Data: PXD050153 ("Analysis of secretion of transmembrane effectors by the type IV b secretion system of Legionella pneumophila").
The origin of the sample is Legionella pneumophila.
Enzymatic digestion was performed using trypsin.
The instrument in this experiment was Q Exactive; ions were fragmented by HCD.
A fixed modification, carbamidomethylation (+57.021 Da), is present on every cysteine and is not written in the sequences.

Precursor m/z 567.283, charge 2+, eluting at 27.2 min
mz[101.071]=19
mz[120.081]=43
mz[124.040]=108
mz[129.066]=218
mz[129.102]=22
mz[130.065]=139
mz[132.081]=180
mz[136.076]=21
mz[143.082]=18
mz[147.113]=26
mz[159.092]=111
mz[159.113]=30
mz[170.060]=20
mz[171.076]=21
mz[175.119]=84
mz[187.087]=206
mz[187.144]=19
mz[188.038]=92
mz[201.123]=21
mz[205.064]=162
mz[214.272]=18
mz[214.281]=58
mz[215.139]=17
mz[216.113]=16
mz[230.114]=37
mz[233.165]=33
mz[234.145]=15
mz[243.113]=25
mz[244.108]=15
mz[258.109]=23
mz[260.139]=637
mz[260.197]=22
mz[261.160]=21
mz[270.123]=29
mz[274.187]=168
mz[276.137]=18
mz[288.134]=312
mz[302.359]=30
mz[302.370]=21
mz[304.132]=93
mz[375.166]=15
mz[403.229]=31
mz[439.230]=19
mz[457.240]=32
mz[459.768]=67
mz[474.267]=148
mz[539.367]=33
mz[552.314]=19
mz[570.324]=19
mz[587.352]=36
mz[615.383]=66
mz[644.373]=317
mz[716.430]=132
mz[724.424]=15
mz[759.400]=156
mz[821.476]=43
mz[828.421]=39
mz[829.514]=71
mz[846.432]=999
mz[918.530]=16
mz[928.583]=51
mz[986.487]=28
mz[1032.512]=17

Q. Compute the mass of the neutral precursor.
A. Mass (neutral) 1132.551 Da, computed as (m/z − 1.00728) × 2.

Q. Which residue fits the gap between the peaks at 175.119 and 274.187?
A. The spacing of 99.068 matches valine (V), whose residue mass is 99.068.

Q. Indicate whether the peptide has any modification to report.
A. No, none.

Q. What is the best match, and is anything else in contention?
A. TWSDGIAEVR
Confidence: very strong, 99%
Alternatives: none found

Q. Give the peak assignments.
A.
  159.092 imm(W)
  175.119 y1
  260.139 a2
  270.123 b2-H2O
  274.187 y2
  288.134 b2
  375.166 b3
  403.229 y3
  457.240 y4-NH3
  474.267 y4
  570.324 y5-NH3
  587.352 y5
  644.373 y6
  759.400 y7
  828.421 y8-H2O
  846.432 y8
  1032.512 y9
Probable co-eluting peptide: GM[Oxidation]VLTGGGALLK (2+), giving y1 147.113, b2 205.064, y2 260.197, b3 304.132, y7 615.383, y8 716.430, y9 829.514, y10 928.583